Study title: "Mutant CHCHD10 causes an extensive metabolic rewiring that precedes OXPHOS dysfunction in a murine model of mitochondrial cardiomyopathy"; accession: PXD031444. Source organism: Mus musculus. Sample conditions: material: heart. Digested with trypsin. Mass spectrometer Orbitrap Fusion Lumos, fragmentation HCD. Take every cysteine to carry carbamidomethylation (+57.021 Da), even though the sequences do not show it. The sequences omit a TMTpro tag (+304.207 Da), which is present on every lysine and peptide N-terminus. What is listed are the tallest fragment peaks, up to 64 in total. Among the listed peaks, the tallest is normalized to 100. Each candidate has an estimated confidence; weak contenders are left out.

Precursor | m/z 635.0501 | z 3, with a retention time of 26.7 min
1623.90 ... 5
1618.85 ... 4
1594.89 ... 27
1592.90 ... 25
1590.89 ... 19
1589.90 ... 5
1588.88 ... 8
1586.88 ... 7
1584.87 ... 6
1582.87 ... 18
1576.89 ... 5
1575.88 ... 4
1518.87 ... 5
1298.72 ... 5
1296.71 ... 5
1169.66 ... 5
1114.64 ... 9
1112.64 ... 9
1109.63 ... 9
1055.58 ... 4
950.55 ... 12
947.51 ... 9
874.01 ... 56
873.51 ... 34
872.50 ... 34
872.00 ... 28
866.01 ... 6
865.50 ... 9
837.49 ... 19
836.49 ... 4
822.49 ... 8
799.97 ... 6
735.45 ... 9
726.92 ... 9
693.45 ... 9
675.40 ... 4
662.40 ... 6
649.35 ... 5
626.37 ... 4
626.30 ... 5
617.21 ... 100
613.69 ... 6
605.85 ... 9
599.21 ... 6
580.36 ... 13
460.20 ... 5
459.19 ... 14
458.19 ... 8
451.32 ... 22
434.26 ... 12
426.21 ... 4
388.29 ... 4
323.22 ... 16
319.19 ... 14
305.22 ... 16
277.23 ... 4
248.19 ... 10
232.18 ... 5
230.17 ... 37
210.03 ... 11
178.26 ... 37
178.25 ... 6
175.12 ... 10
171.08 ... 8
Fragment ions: 451.32 [y1] | 305.22 [cleaved tag] | 580.36 [y2] | 434.26 [b1] | 735.45 [y7++] | 693.45 [y3] | 726.92 [b7++] | 605.85 [b5++] | 822.49 [y4] | 662.40 [b6++] | 649.35 [b3]
Putative IDs: {"ESQKEIEK": 0.90}
Calculated monoisotopic mass: 1902.1244 Da
Intensity explained: 14%
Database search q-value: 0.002
Source protein: Coiled-coil domain-containing protein 127 (Ccdc127, Q3TC33)
Neutral mass: 1902.128 Da
Order taken from the database: S2-Q3